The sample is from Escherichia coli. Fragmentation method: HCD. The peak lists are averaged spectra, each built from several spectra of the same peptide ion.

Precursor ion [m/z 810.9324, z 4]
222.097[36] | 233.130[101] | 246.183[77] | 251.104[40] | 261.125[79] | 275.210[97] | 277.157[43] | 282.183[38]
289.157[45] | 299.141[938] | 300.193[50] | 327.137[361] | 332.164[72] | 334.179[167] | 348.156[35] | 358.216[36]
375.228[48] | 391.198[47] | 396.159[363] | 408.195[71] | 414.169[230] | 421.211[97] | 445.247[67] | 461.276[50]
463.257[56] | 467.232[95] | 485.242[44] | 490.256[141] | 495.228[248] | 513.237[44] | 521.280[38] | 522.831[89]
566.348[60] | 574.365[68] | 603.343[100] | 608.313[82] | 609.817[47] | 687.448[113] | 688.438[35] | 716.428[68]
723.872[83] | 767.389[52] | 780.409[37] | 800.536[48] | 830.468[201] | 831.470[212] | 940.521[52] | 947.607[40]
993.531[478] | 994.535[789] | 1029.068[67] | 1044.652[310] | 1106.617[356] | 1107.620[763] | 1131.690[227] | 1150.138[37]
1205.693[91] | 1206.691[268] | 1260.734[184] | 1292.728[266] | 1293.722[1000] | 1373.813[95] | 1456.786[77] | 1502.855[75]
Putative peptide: GYLSPYF[+0.9840]INKPETGAVELESPFILLADKK - 99%
Modified residues: deamidation on F7
Elemental formula: C153H234N32O45
Calculated mass: 3239.7006 Da
Share of listed intensity explained: 22%
Bond coverage: 16 of 28
Source protein: Chaperonin GroEL (groEL, P0A6F5)
Residues: 198-226
Species: Escherichia coli
Order not shown by the fragments: G1-L3, P5-F7, N9-K10, P11-V16, A26-D27
Assignments:
- 1044.65: y9
- 1206.69: y22^2
- 1131.69: y10
- 1260.73: y11
- 334.18: b3
- 687.45: y6
- 421.21: b4
- 275.21: y2
- 1373.81: y12
- 522.83: y9^2
- 1502.86: y13
- 332.16: int SPF
- 574.37: y5
- 445.25: int SPFI
- 1029.07: y19^2
- 566.35: y10^2
- 461.28: y4
- 800.54: y7
- 947.61: y8
- 1150.14: y21^2
- 358.22: int PFI
- 348.16: int SPY